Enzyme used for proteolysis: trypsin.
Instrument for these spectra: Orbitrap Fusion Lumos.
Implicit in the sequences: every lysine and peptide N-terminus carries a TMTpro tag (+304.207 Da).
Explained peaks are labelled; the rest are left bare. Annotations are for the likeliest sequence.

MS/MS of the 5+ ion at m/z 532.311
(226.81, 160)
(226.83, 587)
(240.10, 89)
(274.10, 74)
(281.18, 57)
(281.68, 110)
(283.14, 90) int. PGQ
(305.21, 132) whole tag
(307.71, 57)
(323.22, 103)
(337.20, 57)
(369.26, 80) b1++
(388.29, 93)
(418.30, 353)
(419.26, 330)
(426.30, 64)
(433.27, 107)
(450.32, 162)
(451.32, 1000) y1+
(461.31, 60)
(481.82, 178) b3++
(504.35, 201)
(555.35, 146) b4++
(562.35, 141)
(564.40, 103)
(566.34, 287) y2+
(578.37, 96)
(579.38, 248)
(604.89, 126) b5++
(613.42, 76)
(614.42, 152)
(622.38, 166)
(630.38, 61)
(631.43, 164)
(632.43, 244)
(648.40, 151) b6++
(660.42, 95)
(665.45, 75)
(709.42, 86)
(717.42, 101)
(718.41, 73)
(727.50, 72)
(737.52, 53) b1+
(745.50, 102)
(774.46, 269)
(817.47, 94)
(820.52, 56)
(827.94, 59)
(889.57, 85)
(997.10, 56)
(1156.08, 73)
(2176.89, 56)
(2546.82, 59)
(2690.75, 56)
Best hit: KPQFVSPGQMGNIVDK (prob. 0.90)
Molecular formula: C101[13C]21H200N24[15N]6O32S
Monoisotopic mass: 2656.5192 Da
Share of listed intensity explained: 29%
Bond coverage: 7 of 15
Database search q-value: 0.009